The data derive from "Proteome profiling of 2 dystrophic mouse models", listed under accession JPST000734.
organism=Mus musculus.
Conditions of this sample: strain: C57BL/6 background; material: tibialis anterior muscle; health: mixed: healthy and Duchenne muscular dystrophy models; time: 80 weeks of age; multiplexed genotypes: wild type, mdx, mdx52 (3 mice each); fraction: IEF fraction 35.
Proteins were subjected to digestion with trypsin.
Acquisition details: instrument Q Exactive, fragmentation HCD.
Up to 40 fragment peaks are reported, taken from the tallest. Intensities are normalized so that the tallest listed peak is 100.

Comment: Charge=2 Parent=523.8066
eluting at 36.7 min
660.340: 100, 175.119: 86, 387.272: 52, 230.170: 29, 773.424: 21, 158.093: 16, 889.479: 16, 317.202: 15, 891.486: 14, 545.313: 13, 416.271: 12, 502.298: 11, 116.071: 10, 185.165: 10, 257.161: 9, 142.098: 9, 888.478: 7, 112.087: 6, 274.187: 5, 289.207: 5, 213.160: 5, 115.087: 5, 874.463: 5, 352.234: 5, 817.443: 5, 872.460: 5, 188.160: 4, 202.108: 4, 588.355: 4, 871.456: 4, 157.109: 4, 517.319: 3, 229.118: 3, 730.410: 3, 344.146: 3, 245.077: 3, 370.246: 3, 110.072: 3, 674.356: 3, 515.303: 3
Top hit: [+229.1629]-SVEDLVR, probability 99%
Modified residues: a TMT 6/10/11-plex tag on the N-terminus | Elemental formula: C42[13C]4H80N11[15N]O15 | Calculated monoisotopic mass: 1045.5971 Da | Bonds covered: 6 of 6 | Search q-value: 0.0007 | Protein: Endonuclease/exonuclease/phosphatase family domain-containing protein 1 (Eepd1, Q3TGW2) | Taxon: Mus musculus | Order taken from the database: none
Peaks accounted for:
R-NH3 immonium: 112.09
y1-H2O: 157.11
y1-NH3: 158.09
y1: 175.12
internal LV-CO: 185.17
internal LV: 213.16
internal VE: 229.12
cleaved tag: 230.17
internal ED: 245.08
y2-NH3: 257.16
y2: 274.19
a1: 289.21
b1: 317.20
internal VED: 344.15
y3-NH3: 370.25
y3: 387.27
b2: 416.27
y4: 502.30
a3: 517.32
b3: 545.31
b4: 660.34
y6: 730.41
b5: 773.42